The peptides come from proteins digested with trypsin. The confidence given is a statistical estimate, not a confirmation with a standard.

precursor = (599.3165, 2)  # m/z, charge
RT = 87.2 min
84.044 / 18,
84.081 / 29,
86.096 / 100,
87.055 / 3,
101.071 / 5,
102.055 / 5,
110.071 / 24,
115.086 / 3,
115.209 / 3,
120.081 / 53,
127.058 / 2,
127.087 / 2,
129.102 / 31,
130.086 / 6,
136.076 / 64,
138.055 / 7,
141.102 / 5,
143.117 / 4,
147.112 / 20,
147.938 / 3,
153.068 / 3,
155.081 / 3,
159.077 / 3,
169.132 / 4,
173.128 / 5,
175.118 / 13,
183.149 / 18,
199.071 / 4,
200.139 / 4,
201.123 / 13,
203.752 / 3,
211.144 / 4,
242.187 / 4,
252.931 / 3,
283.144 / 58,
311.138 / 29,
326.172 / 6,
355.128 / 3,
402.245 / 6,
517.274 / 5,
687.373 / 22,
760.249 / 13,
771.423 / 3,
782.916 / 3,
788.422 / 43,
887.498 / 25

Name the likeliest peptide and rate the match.
YFVTGLDNLR
Chance of being right: 0.99

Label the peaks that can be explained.
y1 at 175.118, y3 at 402.245, y4 at 517.274, y6 at 687.373, y7 at 788.422, y8 at 887.498, b2 at 311.138, a2 at 283.144, int TG at 159.077, int VT-28 at 173.128, int VT at 201.123, imm(L/I) at 86.096, imm(N) at 87.055, imm(F) at 120.081, imm(Y) at 136.076